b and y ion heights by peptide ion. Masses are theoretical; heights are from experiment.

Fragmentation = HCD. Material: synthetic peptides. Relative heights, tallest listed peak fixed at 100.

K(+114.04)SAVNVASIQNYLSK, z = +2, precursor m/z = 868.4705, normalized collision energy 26
	147.1128 6.00 (y1+)
	234.1448 21.00 (y2+)
	330.1772 23.00 (b2+)
	347.2289 14.00 (y3+)
	401.2143 31.01 (b3+)
	500.2827 58.98 (b4+)
	510.2922 10.00 (y4+)
	613.8280 6.00 (b11++)
	614.3256 18.01 (b5+)
	624.3351 17.00 (y5+)
	668.3670 3.00 (y12++)
	695.3597 11.00 (b12++)
	713.3940 50.98 (b6+)
	752.3937 30.00 (y6+)
	784.4312 26.00 (b7+)
	865.4778 18.01 (y7+)
	871.4632 13.00 (b8+)
	952.5098 52.00 (y8+)
	984.5472 13.00 (b9+)
	1023.5469 100.00 (y9+)
	1112.6058 9.00 (b10+)
	1122.6154 35.01 (y10+)
	1226.6488 5.00 (b11+)
	1236.6583 89.01 (y11+)
	1335.7267 31.01 (y12+)
	1389.7122 7.00 (b12+)
	1406.7638 32.01 (y13+)
	1493.7958 13.00 (y14+)
	1502.7961 11.00 (b13+)

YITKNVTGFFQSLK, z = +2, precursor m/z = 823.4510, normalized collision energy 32
	147.1128 23.00 (y1+)
	260.1969 15.00 (y2+)
	277.1547 52.00 (b2+)
	347.2289 34.01 (y3+)
	378.2024 18.01 (b3+)
	475.2875 18.01 (y4+)
	506.2973 6.00 (b4+)
	512.7767 1.00 (b9++)
	586.3110 3.00 (b10++)
	620.3402 21.00 (b5+)
	622.3559 29.00 (y5+)
	634.8535 27.00 (y11++)
	685.3774 37.01 (y12++)
	693.8563 2.00 (b12++)
	719.4086 14.00 (b6+)
	741.9194 5.00 (y13++)
	769.4243 11.00 (y6+)
	820.4564 5.00 (b7+)
	826.4457 49.00 (y7+)
	877.4778 4.00 (b8+)
	927.4935 96.00 (y8+)
	1024.5463 12.00 (b9+)
	1026.5619 50.00 (y9+)
	1140.6047 100.00 (y10+)
	1171.6146 6.00 (b10+)
	1268.6997 21.00 (y11+)
	1369.7474 37.01 (y12+)
	1386.7052 3.00 (b12+)
	1499.7893 2.00 (b13+)

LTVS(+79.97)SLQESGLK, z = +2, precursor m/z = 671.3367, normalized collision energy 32
	147.1128 75.00 (y1+)
	215.1390 100.00 (b2+)
	260.1969 17.00 (y2+)
	317.2183 28.00 (y3+)
	404.2504 60.01 (y4+)
	533.2930 58.98 (y5+)
	661.3515 77.98 (y6+)
	774.4356 56.01 (y7+)
	861.4677 68.02 (y8+)
	1028.4659 95.02 (y9+)

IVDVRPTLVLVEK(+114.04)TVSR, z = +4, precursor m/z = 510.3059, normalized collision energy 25
	175.1190 3.00 (y1+)
	213.1598 21.00 (b2+)
	262.1510 7.00 (y2+)
	328.1867 3.00 (b3+)
	352.7061 5.00 (y5++)
	361.2194 7.00 (y3+)
	391.2320 3.00 (b7++)
	417.2274 7.00 (y6++)
	447.7740 6.00 (b8++)
	462.2671 20.00 (y4+)
	466.7616 11.00 (y7++)
	497.3082 8.00 (b9++)
	523.3036 7.00 (y8++)
	537.9896 1.00 (y13+++)
	553.8502 4.00 (b10++)
	571.0123 13.00 (y14+++)
	572.8379 1.00 (y9++)
	609.3547 100.00 (y15+++)
	642.3774 47.00 (y16+++)
	667.9058 1.00 (b12++)
	704.4050 11.00 (y5+)
	781.4567 14.00 (b7+)
	833.4476 20.00 (y6+)
	894.5407 16.00 (b8+)
	932.5160 9.00 (y7+)
	993.6091 14.00 (b9+)
	1045.6000 4.00 (y8+)
	1106.6932 3.00 (b10+)

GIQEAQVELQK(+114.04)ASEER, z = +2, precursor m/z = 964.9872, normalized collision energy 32
	171.1128 14.00 (b2+)
	175.1190 12.00 (y1+)
	299.1714 32.01 (b3+)
	304.1616 17.00 (y2+)
	428.2140 20.00 (b4+)
	433.2041 8.00 (y3+)
	499.2511 20.00 (b5+)
	520.2361 26.00 (y4+)
	537.7805 1.00 (y8++)
	591.2733 36.01 (y5+)
	627.3097 7.00 (b6+)
	651.8361 1.00 (y10++)
	726.3781 9.00 (b7+)
	751.3839 2.00 (y12++)
	833.4112 34.01 (y6+)
	855.4207 4.00 (b8+)
	879.9344 2.00 (y14++)
	961.4697 39.99 (y7+)
	968.5048 3.00 (b9+)
	1074.5538 50.98 (y8+)
	1203.5964 100.00 (y9+)
	1302.6648 70.02 (y10+)
	1430.7234 47.00 (y11+)
	1501.7605 36.01 (y12+)
	1630.8031 17.00 (y13+)
	1758.8617 2.00 (y14+)

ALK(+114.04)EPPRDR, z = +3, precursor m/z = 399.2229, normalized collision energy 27
	175.1190 12.00 (y1+)
	185.1284 10.00 (b2+)
	320.6799 54.00 (y5++)
	385.2012 25.00 (y6++)
	427.2664 4.00 (b3+)
	506.2701 100.00 (y7++)
	556.3090 4.00 (b4+)
	562.8122 22.00 (y8++)
	640.3525 7.00 (y5+)

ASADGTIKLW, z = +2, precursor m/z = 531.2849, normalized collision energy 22
	159.0764 50.00 (b2+)
	205.0972 89.99 (y1+)
	230.1135 4.00 (b3+)
	318.1812 31.01 (y2+)
	345.1405 39.99 (b4+)
	372.6980 3.00 (b8++)
	402.1619 6.00 (b5+)
	429.2400 3.00 (b9++)
	446.2762 29.00 (y3+)
	452.2504 27.00 (y8++)
	495.7664 20.00 (y9++)
	503.2096 8.00 (b6+)
	559.3602 33.01 (y4+)
	616.2937 14.00 (b7+)
	660.4079 21.00 (y5+)
	717.4294 66.99 (y6+)
	744.3887 18.99 (b8+)
	832.4564 75.98 (y7+)
	857.4727 100.00 (b9+)
	903.4935 68.02 (y8+)
	990.5255 12.00 (y9+)

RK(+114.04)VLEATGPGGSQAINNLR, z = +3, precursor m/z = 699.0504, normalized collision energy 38
	175.1190 27.00 (y1+)
	288.2030 9.00 (y2+)
	402.2459 12.00 (y3+)
	485.2774 7.00 (b8++)
	498.3147 8.00 (b3+)
	516.2889 54.98 (y4+)
	563.8018 39.99 (y11++)
	592.3126 9.00 (y12++)
	611.3987 21.00 (b4+)
	629.3729 56.01 (y5+)
	698.3706 17.00 (b13++)
	700.4100 100.00 (y6+)
	740.4413 50.00 (b5+)
	811.4785 47.00 (b6+)
	828.4686 41.99 (y7+)
	912.5261 30.00 (b7+)
	915.5007 52.98 (y8+)
	969.5476 89.99 (b8+)
	972.5221 56.01 (y9+)
	1029.5436 85.99 (y10+)
	1123.6218 7.00 (b10+)
	1126.5963 56.98 (y11+)
	1183.6178 32.01 (y12+)
	1284.6655 6.00 (y13+)

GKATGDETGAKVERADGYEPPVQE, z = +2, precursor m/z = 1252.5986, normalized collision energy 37
	186.1237 10.00 (b2+)
	257.1608 7.00 (b3+)
	276.1190 12.00 (y2+)
	358.2085 4.00 (b4+)
	375.1874 2.00 (y3+)
	415.2299 1.00 (b5+)
	472.2402 16.00 (y4+)
	530.2569 5.00 (b6+)
	569.2930 100.00 (y5+)
	659.2995 3.00 (b7+)
	760.3472 2.00 (b8+)
	793.8921 3.00 (b16++)
	888.4058 2.00 (b10+)
	968.4557 6.00 (b19++)
	1016.5007 2.00 (b11+)
	1016.9822 7.00 (b20++)
	1065.5085 2.00 (b21++)
	1115.0427 3.00 (b22++)
	1115.5691 3.00 (b12+)
	1244.6117 2.00 (b13+)
	1260.5854 3.00 (y11+)
	1389.6281 3.00 (y12+)
	1400.7129 1.00 (b14+)
	1488.6965 4.00 (y13+)
	1586.7769 7.00 (b16+)
	1616.7915 3.00 (y14+)
	1744.8501 3.00 (y16+)
	1845.8977 2.00 (y17+)
	1935.9043 6.00 (b19+)

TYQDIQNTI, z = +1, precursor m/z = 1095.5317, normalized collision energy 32
	233.1496 7.00 (y2+)
	265.1183 32.01 (b2+)
	347.1925 3.00 (y3+)
	393.1768 20.00 (b3+)
	475.2511 8.00 (y4+)
	508.2038 100.00 (b4+)
	621.2878 21.00 (b5+)
	749.3464 5.00 (b6+)

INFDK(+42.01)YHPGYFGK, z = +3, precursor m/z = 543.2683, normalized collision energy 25
	147.1128 3.00 (y1+)
	204.1343 2.00 (y2+)
	228.1343 20.00 (b2+)
	375.2027 2.00 (b3+)
	484.7349 3.00 (y8++)
	569.7877 13.00 (y9++)
	627.3011 25.00 (y10++)
	668.3402 14.00 (y6+)
	700.8353 100.00 (y11++)
	757.8568 85.99 (y12++)
	805.3992 4.00 (y7+)
	968.4625 3.00 (y8+)

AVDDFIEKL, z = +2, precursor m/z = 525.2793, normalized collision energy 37
	132.1019 7.00 (y1+)
	171.1128 75.00 (b2+)
	260.1969 100.00 (y2+)
	286.1397 11.00 (b3+)
	389.2395 54.00 (y3+)
	401.1667 8.00 (b4+)
	502.3235 23.00 (y4+)
	548.2351 3.00 (b5+)
	649.3920 20.00 (y5+)
	764.4189 14.00 (y6+)
	879.4458 49.00 (y7+)
	978.5142 3.00 (y8+)

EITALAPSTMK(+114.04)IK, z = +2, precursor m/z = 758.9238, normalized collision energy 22
	147.1128 4.00 (y1+)
	243.1339 8.00 (b2+)
	344.1816 4.00 (b3+)
	415.2187 16.00 (b4+)
	528.3028 18.99 (b5+)
	587.3367 5.00 (y10++)
	599.3399 32.01 (b6+)
	637.8605 10.00 (y11++)
	918.5077 100.00 (y7+)
	989.5448 52.00 (y8+)
	1102.6289 18.99 (y9+)
	1173.6660 5.00 (y10+)